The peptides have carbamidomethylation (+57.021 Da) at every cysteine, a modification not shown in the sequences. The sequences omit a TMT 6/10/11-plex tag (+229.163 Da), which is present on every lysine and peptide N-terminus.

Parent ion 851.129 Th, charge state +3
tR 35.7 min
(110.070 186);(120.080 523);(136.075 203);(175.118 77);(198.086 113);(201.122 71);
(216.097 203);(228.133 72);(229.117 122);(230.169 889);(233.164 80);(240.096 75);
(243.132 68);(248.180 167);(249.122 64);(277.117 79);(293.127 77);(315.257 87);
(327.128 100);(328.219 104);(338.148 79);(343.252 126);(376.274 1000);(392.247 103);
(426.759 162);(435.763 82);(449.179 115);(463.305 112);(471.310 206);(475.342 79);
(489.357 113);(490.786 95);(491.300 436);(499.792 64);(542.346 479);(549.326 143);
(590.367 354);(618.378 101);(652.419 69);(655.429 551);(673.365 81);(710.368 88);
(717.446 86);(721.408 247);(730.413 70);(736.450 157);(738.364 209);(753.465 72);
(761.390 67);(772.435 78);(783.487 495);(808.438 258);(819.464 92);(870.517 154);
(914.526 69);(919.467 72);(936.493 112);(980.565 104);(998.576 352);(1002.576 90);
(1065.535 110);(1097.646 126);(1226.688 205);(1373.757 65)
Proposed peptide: LQALQSQVEFLEQSMVDK [confident]
Modifications: only the fixed ones
Elemental formula: C107[13C]8H189N25[15N]2O35S
Calculated monoisotopic mass: 2550.3769 Da
Matched intensity: 69%
Neutral mass: 2550.365 Da
Order not fixed by the main ion series: none
Assignments: 120.080 [imm(F)] | 198.086 [internal QS-H2O] | 201.122 [internal VE-CO] | 216.097 [internal QS] | 228.133 [internal QV] | 229.117 [internal VE] | 230.169 [whole tag] | 243.132 [internal LE] | 249.122 [internal EF-CO] | 277.117 [internal EF] | 315.257 [a1] | 343.252 [b1] | 376.274 [y1] | 471.310 [b2] | 491.300 [y2] | 542.346 [b3] | 590.367 [y3] | 655.429 [b4] | 721.408 [y4] | 783.487 [b5] | 808.438 [y5] | 870.517 [b6] | 919.467 [y6-NH3] | 936.493 [y6] | 980.565 [b7-H2O] | 998.576 [b7] | 1065.535 [y7] | 1097.646 [b8] | 1226.688 [b9] | 1373.757 [b10]

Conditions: Proteolysis: trypsin. Fragmentation: HCD.